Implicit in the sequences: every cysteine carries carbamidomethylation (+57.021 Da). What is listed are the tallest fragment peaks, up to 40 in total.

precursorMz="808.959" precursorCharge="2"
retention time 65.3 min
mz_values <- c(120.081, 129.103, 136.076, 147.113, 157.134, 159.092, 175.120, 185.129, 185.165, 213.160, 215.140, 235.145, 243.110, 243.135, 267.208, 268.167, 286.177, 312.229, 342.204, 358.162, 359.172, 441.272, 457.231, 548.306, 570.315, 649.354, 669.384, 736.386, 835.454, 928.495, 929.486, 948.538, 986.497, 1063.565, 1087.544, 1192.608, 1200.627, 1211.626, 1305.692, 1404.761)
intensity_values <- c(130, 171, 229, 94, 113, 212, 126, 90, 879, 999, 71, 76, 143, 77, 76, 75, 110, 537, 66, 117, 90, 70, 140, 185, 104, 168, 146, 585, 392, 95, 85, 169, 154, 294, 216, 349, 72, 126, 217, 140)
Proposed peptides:
1) IVVIEDLVSTGGSSLK, 98%
Molecular formula: C71H125N17O25
Calculated mass: 1615.9033 Da
Explained intensity: 72%
Cleavages seen: 10 of 15
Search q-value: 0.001
Observed mass: 1615.903 Da
Stretches of unproven order: I1-V2, G11-L15
Assigned peaks: y1-H2O at 129.103 | y1 at 147.113 | a2 at 185.165 | b2 at 213.160 | int IE-CO at 215.140 | int IE at 243.135 | b3 at 312.229 | int VIE at 342.204 | int IED at 358.162 | int VVIE at 441.272 | int VIED at 457.231 | y6 at 548.306 | y7 at 649.354 | b6 at 669.384 | y8 at 736.386 | y9 at 835.454 | y10 at 948.538 | y11 at 1063.565 | y12 at 1192.608 | y13 at 1305.692 | y14 at 1404.761

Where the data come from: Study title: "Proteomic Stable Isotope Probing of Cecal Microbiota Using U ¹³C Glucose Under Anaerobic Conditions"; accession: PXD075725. Sample conditions: organism: mouse cecal microbiota; treatment: 100% U-13C glucose labelling; medium: deoxygenated M9 medium with 0.3 g/L sodium thioglycolate; setting: anaerobic incubation. The proteins were cleaved with trypsin. Instrument used: Orbitrap Fusion Lumos. Fragmentation used: HCD.